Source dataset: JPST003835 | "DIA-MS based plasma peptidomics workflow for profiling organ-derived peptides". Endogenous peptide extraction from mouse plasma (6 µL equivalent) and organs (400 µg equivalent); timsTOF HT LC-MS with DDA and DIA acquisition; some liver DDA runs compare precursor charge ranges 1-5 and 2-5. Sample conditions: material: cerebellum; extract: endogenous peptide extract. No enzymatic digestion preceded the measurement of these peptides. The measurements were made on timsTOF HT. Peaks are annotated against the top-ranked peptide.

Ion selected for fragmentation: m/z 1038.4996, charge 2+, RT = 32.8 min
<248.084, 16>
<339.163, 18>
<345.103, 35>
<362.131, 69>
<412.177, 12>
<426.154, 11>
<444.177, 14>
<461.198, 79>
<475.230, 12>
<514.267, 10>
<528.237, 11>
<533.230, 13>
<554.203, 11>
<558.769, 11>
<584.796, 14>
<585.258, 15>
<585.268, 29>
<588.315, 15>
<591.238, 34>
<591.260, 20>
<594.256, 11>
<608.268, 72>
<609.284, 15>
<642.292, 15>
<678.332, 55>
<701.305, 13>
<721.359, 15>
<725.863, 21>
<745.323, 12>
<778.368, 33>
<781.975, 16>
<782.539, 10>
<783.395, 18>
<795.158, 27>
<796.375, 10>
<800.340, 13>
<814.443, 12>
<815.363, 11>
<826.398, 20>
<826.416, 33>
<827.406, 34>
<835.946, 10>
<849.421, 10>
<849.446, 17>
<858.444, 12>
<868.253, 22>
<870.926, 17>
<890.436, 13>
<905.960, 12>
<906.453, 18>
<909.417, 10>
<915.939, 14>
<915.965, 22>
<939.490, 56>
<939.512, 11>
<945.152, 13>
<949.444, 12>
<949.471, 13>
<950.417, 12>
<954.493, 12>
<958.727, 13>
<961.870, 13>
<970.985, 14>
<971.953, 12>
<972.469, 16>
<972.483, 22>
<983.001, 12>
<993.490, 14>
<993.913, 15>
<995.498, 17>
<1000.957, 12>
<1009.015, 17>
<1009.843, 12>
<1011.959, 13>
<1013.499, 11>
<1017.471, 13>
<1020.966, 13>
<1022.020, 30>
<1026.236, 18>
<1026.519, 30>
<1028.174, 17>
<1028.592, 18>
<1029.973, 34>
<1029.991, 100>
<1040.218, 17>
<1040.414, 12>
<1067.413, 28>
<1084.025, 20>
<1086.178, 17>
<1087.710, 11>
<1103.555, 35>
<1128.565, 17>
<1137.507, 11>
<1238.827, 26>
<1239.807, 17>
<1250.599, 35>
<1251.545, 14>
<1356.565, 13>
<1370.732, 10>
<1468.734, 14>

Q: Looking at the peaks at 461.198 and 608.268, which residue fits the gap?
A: The gap comes to 147.070. The residue that fits is phenylalanine (F), residue mass 147.068.

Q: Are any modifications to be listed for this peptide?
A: Modifications to report: none.

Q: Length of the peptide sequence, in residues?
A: Residue count: 19.

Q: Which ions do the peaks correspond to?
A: [(248.08, "y2 +ND"), (362.13, "y3 +N"), (461.20, "y4 +V"), (608.27, "y5 +F"), (721.36, "y6 +L"), (778.37, "y7 +G"), (949.44, "y9 +GN"), (1137.51, "y11 +ST"), (1250.60, "y12 +L"), (585.26, "b5"), (826.40, "b7 +LQ"), (939.49, "b8 +L"), (1026.52, "b9 +S"), (678.33, "b13++"), (1468.73, "b14 +L"), (345.10, "y3-NH3"), (444.18, "y4-NH3"), (591.24, "y5-NH3"), (725.86, "b14-H2O++"), (849.42, "b16-NH3++"), (905.96, "b17-H2O++"), (906.45, "b17-NH3++"), (1029.99, "precursor-NH3++"), (475.23, "int. FVNN")]

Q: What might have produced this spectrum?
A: RPDSELQLSTGNGLFVNND
Probability correct: 99%

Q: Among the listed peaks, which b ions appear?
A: b5, b7, b8, b9, b13 and b14.

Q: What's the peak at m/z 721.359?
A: The signal at m/z 721.359 corresponds to y6, namely the last 6 residues (LFVNND), charge 1+.